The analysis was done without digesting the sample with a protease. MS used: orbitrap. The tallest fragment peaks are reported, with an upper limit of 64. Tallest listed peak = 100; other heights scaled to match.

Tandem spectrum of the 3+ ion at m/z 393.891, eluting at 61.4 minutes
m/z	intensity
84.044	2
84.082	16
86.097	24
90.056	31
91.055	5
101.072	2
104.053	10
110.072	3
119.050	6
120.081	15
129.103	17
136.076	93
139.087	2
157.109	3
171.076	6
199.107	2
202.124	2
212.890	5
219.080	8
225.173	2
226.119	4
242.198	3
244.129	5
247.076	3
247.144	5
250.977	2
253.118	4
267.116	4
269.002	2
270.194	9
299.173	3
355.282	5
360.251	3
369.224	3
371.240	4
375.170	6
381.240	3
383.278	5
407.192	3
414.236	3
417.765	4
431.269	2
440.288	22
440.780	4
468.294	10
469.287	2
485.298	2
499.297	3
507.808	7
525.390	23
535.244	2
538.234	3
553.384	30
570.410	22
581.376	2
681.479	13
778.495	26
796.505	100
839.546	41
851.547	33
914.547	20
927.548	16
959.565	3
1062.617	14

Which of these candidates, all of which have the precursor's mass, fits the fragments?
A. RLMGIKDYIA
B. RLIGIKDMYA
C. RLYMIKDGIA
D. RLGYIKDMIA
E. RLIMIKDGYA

Choice B, RLIGIKDMYA. Matches among the b and y ions: 2 for A, 8 for B, 2 for C, 2 for D and 5 for E.

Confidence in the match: 0.99
Assigned peaks: 90.06 [y1]; 253.12 [y2]; 270.19 [b2]; 383.28 [b3]; 553.38 [b5]; 681.48 [b6]; 796.51 [b7]; 927.55 [b8]; 778.50 [b7-H2O]; 242.20 [a2]; 355.28 [a3]; 525.39 [a5]; 219.08 [internal-DM-CO]; 244.13 [internal-KD]; 247.08 [internal-DM]; 375.17 [internal-KDM]; 414.24 [internal-GIKD]; 538.23 [internal-KDMY]; 84.08 [imm K-NH3]; 86.10 [imm L/I]; 104.05 [imm M]; 136.08 [imm Y]